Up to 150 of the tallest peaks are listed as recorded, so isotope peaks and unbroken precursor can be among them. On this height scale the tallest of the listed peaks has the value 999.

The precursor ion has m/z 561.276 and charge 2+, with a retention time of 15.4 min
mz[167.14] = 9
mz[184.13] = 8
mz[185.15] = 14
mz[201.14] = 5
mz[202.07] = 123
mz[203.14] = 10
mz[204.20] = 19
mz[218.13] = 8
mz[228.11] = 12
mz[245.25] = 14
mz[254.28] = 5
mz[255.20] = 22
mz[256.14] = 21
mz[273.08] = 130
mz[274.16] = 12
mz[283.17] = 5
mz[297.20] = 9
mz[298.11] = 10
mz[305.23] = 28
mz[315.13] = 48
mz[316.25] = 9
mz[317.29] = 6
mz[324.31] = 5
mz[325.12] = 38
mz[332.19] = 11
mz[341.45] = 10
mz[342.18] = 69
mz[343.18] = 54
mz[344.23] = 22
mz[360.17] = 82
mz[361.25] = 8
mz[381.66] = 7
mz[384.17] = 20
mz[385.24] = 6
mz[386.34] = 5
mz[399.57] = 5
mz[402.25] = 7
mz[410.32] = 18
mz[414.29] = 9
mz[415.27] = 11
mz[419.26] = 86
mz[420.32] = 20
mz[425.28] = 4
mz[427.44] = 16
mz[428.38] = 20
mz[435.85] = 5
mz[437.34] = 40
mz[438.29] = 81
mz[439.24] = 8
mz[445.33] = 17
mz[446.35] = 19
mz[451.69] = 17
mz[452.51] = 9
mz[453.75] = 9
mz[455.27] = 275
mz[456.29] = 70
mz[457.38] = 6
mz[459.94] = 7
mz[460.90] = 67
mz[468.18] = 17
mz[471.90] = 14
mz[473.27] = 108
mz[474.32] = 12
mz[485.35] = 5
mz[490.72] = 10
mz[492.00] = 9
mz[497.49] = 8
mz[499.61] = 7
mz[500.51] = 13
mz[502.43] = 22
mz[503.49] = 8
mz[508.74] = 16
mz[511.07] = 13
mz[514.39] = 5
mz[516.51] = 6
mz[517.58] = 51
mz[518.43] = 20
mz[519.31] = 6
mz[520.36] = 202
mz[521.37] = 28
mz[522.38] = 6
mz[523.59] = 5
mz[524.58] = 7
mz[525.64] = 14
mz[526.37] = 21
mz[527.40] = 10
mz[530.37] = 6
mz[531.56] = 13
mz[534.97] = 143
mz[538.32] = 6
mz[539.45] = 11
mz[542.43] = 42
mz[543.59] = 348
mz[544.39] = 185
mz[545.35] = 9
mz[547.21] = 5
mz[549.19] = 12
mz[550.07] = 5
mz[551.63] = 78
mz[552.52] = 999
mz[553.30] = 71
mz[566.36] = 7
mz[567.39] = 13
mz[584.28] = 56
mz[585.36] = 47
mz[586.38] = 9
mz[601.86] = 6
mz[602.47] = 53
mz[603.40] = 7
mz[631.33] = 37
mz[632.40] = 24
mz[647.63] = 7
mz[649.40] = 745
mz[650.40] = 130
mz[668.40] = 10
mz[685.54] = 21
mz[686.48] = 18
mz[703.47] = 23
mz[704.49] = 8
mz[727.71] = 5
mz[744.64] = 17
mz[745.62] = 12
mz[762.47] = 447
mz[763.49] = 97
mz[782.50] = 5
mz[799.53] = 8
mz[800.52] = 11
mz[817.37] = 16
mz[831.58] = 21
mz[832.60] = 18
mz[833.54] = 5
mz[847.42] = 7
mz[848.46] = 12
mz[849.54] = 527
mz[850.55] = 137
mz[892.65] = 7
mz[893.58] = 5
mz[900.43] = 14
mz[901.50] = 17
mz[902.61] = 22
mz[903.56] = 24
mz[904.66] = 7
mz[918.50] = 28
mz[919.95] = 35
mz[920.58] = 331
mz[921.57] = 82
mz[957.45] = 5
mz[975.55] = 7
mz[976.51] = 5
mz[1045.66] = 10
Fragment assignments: y3 305.23, y4 419.26, y5 520.36, y6 649.40, y7 762.47, y8 849.54, y9 920.58, y9^2+ 460.90, b2 202.07, b3 273.08, b4 360.17, b5 473.27, b6 602.47, b7 703.47, b9 918.50, y5-H2O 502.43, y6-H2O 631.33, y8-H2O 831.58, y9-H2O 902.61, y9-NH3 903.56, b3-H2O 255.20, b4-H2O 342.18, b5-H2O 455.27, b6-H2O 584.28, parent-H2O^2+ 552.52, b4 13C 361.25, y4 13C 420.32, b5 13C 474.32, y5-H2O 13C 503.49, y5 13C 521.37, b6 13C 603.40, y6 13C 650.40, b7 13C 704.49, y7 13C 763.49, y8 13C 850.55, y9-NH3 13C 904.66, y9 13C 921.57
Rank 1: SNASIETNTGK (99%)
Modifications: none; Formula: C44H76N14O20; Bonds covered: 8 of 10; Protein match: ATP-binding cassette, subfamily B (SAMN02745229_02420, A0A1M5ZM49); Location: 5-15; Protein's organism: Butyrivibrio fibrisolvens

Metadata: Sample conditions: medium: YCFA medium. The peptides result from digestion with trypsin. Fragmentation type: CID. Fragment m/z values are accurate only to about 0.5.